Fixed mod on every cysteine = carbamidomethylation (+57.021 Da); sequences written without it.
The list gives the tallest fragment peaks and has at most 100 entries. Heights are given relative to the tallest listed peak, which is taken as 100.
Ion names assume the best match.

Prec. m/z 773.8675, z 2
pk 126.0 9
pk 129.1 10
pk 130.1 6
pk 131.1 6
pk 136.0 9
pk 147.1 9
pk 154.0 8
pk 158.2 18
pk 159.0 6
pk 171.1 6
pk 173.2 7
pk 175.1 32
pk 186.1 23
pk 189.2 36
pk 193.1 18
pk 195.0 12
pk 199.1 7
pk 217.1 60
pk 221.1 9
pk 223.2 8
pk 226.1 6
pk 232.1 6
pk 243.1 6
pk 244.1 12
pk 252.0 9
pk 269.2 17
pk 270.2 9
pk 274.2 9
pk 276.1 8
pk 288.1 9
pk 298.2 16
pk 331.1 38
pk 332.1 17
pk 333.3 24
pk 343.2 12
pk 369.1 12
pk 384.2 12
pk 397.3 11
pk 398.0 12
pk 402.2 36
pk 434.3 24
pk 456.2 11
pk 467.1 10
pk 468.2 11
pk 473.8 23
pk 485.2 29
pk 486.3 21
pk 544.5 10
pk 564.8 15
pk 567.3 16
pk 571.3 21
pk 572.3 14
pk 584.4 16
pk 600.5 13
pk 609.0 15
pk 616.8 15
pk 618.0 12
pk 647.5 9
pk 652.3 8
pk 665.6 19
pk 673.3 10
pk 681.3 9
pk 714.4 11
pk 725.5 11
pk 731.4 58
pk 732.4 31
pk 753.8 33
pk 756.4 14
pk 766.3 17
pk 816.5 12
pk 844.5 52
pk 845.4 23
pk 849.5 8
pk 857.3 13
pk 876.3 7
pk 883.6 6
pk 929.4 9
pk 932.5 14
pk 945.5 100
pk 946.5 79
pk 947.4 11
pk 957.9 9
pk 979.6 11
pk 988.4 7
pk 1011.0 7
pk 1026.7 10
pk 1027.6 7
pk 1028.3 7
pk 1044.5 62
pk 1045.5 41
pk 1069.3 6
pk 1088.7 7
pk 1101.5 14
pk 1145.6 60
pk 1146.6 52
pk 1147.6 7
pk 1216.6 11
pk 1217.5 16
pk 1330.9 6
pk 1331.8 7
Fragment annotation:
y1 175.1
a2 189.2
b2-H2O 199.1
b2 217.1
y2 276.1
b3 331.1
y3 333.3
b4-H2O 384.2
b4 402.2
y4 434.3
b5-H2O 485.2
y5 571.3
y11^2+ 609.0
y6 731.4
y6 13C 732.4
b8 816.5
y7 844.5
y7 13C 845.4
y8 945.5
y9 1044.5
y9 13C 1045.5
y10 1145.6
y10 13C 1146.6
y11 1216.6
Matches:
1. SENATVTLCHTGTR (prob. 99%)
Precursor error: -0.1 ppm
Matched intensity: 48%
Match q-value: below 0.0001
Measured neutral mass: 1545.720 Da

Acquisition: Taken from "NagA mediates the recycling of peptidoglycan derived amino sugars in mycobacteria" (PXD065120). In terms of species, the sample is from Mycolicibacterium smegmatis. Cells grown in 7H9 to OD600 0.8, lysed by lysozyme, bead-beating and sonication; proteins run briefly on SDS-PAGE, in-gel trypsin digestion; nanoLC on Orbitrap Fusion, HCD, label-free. Sample conditions: material: whole cells; medium: Middlebrook 7H9; time: mid-exponential phase (OD600 0.8); genotype: nagA deletion mutant. Digestion of the proteins employed trypsin. Analysis was carried out on Orbitrap Fusion. Fragment tolerance: 0.5 m/z.